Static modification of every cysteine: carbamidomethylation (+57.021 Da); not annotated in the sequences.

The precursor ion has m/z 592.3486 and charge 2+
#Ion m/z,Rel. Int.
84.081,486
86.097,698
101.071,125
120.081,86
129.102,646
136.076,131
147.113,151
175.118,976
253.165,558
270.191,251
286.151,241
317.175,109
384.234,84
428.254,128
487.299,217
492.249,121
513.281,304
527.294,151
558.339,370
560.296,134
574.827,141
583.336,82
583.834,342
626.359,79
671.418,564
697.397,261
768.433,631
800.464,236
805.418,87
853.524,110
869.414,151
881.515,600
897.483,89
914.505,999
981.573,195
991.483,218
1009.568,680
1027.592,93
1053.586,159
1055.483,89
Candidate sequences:
* LRNELAALQR - 99%
Mods: none; Error: -0.6 ppm; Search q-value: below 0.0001; Protein match: M protein repeat protein (SMACR_04017, A0A8S8ZKF5); Residues: 216-225; Species: Sordaria macrospora
Assigned peaks: 914.505 is y8 | 175.118 is y1 | 86.097 is immonium L/I | 1009.568 is b9 | 768.433 is b7 | 881.515 is b8 | 671.418 is y6 | 253.165 is b2-NH3 | 558.339 is y5 | 583.834 is precursor-NH3(2+) | 513.281 is b4 | 697.397 is b6 | 270.191 is b2 | 286.151 is y2-NH3 | 800.464 is y7 | 487.299 is y4 | 1053.586 is y9-NH3 | 527.294 is y9-NH3(2+) | 101.071 is immonium Q | 853.524 is a8 | 897.483 is y8-NH3 | 384.234 is b3 | 583.336 is precursor-H2O(2+) | 626.359 is b5

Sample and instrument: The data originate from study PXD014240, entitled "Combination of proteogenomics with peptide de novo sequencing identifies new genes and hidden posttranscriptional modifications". The sample was sourced from Sordaria macrospora. Sample details: strain: R19027 (wild type); genotype: wild type; genome: PRJNA391581; material: mycelium; time: 7 days; medium: BMM liquid medium; method: trypsin digestion, pH 8. The peptides come from proteins digested with trypsin.